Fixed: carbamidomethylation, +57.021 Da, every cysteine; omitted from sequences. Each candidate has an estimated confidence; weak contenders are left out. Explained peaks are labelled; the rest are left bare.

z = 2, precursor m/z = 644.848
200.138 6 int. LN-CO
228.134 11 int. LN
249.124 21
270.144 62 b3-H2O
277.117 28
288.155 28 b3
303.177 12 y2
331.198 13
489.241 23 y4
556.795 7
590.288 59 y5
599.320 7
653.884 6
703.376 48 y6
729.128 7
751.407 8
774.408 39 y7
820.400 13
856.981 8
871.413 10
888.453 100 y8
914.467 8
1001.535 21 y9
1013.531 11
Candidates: {"SSLLNALTGEQR": 0.99}
Modifications: none
Matched intensity: 73%
Cleavages seen: 7 of 11
Measured neutral mass: 1287.681 Da
Order not fixed by the main ion series: S1-L3, G9-E10, Q11-R12

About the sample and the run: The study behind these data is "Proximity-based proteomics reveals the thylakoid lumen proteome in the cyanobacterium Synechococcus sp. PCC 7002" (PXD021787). Species listed for the study: Synechococcus sp. and Picosynechococcus sp. PCC 7002. APEX2 proximity labelling was used to map the thylakoid lumen proteome of the cyanobacterium Synechococcus sp. PCC 7002. Biotinylated proteins from cells expressing lumen-targeted PsbU-APEX2 were compared with those from cells expressing cytoplasmic GFP-APEX2 (two independent samples each) by label-free proteomics. Experimental condition: strain: PCC 7002; material: cells; medium: A+ medium, 37 °C, continuous light; treatment: biotin-phenol 2.5 mM 30 min then H2O2 10 mM 1 min (APEX2 labelling); extract: streptavidin enrichment of biotinylated proteins, on-bead trypsin digest. The enzyme used for digestion was trypsin. Spectra were acquired on Q Exactive HF-X. Fragment peaks have been charge-reduced to 1+ wherever their charge could be determined.